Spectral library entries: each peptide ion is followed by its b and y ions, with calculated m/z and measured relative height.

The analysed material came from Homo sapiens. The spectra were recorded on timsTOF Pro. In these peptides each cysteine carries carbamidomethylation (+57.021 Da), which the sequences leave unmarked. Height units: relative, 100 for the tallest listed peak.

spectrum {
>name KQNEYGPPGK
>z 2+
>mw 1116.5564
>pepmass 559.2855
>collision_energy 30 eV
# MZ|Relative [%]|Annotation
301.187|44|y3
371.204|43|b3
398.240|100|y4
455.261|51|y5
500.246|23|b4
618.325|50|y6
663.310|61|b5
720.331|45|b6
747.367|73|y7
817.384|29|b7
861.410|40|y8
914.437|45|b8
971.458|36|b9
989.469|46|y9
}

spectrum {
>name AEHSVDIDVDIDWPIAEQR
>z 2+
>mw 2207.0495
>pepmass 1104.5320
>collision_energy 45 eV
# MZ|Relative [%]|Annotation
503.257|47|y4
713.394|60|y6
899.473|66|y7
1014.500|65|y8
1127.584|100|y9
1194.564|48|b11
}

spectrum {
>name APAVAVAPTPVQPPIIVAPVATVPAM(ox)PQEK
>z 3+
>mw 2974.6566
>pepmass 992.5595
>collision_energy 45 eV
# MZ|Relative [%]|Annotation
501.267|100|y4
509.308|66|b6
580.345|39|b7
778.446|39|b9
816.392|19|y7
937.526|71|y18++
974.567|6|b11
1016.508|34|y9
1102.625|39|b12
1186.614|39|y11
1283.666|27|y12
1354.703|27|y13
}

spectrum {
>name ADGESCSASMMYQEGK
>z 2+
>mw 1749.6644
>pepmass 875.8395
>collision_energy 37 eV
# MZ|Relative [%]|Annotation
333.177|41|y3
373.135|80|b4
460.167|90|b5
461.235|40|y4
620.198|47|b6
624.299|100|y5
707.230|8|b7
755.339|63|y6
778.267|64|b8
886.380|71|y7
973.412|80|y8
996.340|34|b10
1044.449|43|y9
1127.380|43|b11
1131.481|7|y10
1290.443|78|b12
1291.512|43|y11
1378.544|30|y12
1418.502|41|b13
1564.608|28|y14
}